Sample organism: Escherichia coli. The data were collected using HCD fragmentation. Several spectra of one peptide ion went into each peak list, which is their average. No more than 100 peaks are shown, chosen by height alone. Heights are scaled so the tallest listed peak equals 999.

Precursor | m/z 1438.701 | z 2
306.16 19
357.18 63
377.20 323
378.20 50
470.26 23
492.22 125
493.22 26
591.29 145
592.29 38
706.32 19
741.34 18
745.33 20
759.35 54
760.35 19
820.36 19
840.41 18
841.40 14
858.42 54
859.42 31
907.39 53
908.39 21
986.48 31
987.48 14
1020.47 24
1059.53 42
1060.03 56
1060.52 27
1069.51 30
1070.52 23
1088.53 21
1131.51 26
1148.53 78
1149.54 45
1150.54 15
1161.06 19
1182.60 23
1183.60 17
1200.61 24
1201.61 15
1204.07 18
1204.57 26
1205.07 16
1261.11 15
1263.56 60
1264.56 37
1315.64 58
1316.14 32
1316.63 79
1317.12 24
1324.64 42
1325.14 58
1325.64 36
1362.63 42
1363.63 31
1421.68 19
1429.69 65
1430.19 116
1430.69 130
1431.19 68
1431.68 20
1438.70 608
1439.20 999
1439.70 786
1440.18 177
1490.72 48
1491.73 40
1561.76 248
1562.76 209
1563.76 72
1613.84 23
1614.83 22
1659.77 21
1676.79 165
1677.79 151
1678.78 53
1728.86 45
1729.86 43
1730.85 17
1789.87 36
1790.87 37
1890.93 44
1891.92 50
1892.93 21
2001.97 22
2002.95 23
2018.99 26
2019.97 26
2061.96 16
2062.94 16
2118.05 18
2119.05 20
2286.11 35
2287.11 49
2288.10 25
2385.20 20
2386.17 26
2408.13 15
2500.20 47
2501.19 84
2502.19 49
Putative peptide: IDQLSSDVQTLN(deam)AKVDQLSNDVN(deam)AMR
Match probability: 0.99
Chemical formula: C118H198N34O47S
Calculated mass: 2875.3869 Da
Matched intensity: 96%
Species: Escherichia coli
Peak identities:
- y2, 306.16
- b3, 357.18
- y3, 377.20
- y3 isotope, 378.20
- b4, 470.26
- y4, 492.22
- y4 isotope, 493.22
- y5, 591.29
- y5 isotope, 592.29
- y6, 706.32
- b7-H2O, 741.34
- b7, 759.35
- b7 isotope, 760.35
- y7, 820.36
- b8-H2O, 840.41
- b8-H2O isotope, 841.40
- b8, 858.42
- b8 isotope, 859.42
- y8, 907.39
- y8 isotope, 908.39
- b9, 986.48
- b9 isotope, 987.48
- y9, 1020.47
- y19^2+, 1059.53
- y19^2+ isotope, 1060.03
- y19^2+ 2nd isotope, 1060.52
- b10-H2O, 1069.51
- b10-H2O isotope, 1070.52
- y10-NH3, 1131.51
- y10, 1148.53
- y10 isotope, 1149.54
- y10 2nd isotope, 1150.54
- b11-H2O, 1182.60
- b11-H2O isotope, 1183.60
- b11, 1200.61
- b11 isotope, 1201.61
- y22^2+, 1204.07
- y22^2+ isotope, 1204.57
- y22^2+ 2nd isotope, 1205.07
- y11, 1263.56
- y11 isotope, 1264.56
- b12, 1315.64
- b12 isotope, 1316.63
- y24^2+, 1324.64
- y24^2+ isotope, 1325.14
- y24^2+ 2nd isotope, 1325.64
- y12, 1362.63
- y12 isotope, 1363.63
- precursor-H2O^2+, 1429.69
- precursor-H2O^2+ isotope, 1430.19
- precursor-H2O^2+ 2nd isotope, 1430.69
- precursor-H2O^2+ 3rd isotope, 1431.19
- precursor^2+, 1438.70
- precursor^2+ isotope, 1439.20
- precursor^2+ 2nd isotope, 1439.70
- precursor^2+ 3rd isotope, 1440.18
- y13, 1490.72
- y13 isotope, 1491.73
- y14, 1561.76
- y14 isotope, 1562.76
- y14 2nd isotope, 1563.76
- b15, 1613.84
- b15 isotope, 1614.83
- y15-NH3, 1659.77
- y15, 1676.79
- y15 isotope, 1677.79
- y15 2nd isotope, 1678.78
- b16, 1728.86
- b16 isotope, 1729.86
- b16 2nd isotope, 1730.85
- y16, 1789.87
- y16 isotope, 1790.87
- y17, 1890.93
- y17 isotope, 1891.92
- y17 2nd isotope, 1892.93
- y18, 2018.99
- y18 isotope, 2019.97
- y19, 2118.05
- y19 isotope, 2119.05
- b21, 2286.11
- b21 isotope, 2287.11
- b21 2nd isotope, 2288.10
- b23, 2500.20
- b23 isotope, 2501.19
- b23 2nd isotope, 2502.19